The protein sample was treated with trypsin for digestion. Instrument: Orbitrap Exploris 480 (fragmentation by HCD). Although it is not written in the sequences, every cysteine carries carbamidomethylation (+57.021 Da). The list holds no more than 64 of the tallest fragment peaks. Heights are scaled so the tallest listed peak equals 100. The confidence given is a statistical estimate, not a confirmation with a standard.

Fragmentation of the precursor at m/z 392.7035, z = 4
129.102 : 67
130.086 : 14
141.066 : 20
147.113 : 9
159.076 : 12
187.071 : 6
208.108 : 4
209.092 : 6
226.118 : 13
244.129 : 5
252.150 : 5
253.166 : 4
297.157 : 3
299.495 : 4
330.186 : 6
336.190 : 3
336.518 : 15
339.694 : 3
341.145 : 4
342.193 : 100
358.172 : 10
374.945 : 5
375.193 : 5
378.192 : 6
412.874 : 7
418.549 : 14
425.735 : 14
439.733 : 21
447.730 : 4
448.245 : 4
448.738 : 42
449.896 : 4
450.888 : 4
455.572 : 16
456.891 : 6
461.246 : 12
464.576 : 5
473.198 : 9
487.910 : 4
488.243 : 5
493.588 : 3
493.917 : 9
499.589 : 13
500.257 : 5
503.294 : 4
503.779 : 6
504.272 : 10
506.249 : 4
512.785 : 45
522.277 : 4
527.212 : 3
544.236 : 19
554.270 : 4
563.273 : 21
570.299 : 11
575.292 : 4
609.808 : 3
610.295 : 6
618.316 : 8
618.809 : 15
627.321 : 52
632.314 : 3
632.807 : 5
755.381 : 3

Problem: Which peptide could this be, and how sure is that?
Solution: ADKNDIRHDRAEK
Probability correct: 99%

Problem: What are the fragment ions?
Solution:
| m/z | ion |
|---|---|
| 147.113 | y1 |
| 503.294 | y4 |
| 252.150 | y4 2+ |
| 618.316 | y5 |
| 755.381 | y6 |
| 378.192 | y6 2+ |
| 512.785 | y8 2+ |
| 342.193 | y8 3+ |
| 570.299 | y9 2+ |
| 627.321 | y10 2+ |
| 418.549 | y10 3+ |
| 461.246 | y11 3+ |
| 499.589 | y12 3+ |
| 374.945 | y12 4+ |
| 187.071 | b2 |
| 544.236 | b5 |
| 129.102 | y1-H2O |
| 130.086 | y1-NH3 |
| 447.730 | y7-NH3 2+ |
| 503.779 | y8-H2O 2+ |
| 504.272 | y8-NH3 2+ |
| 618.809 | y10-NH3 2+ |
| 297.157 | b3-H2O |
| 527.212 | b5-NH3 |
| 159.076 | a2 |
| 244.129 | DK internal |
| 358.172 | DKN internal |
| 473.198 | DKND internal |
| 522.277 | DIRH internal |
| 375.193 | y12 4+ isotope |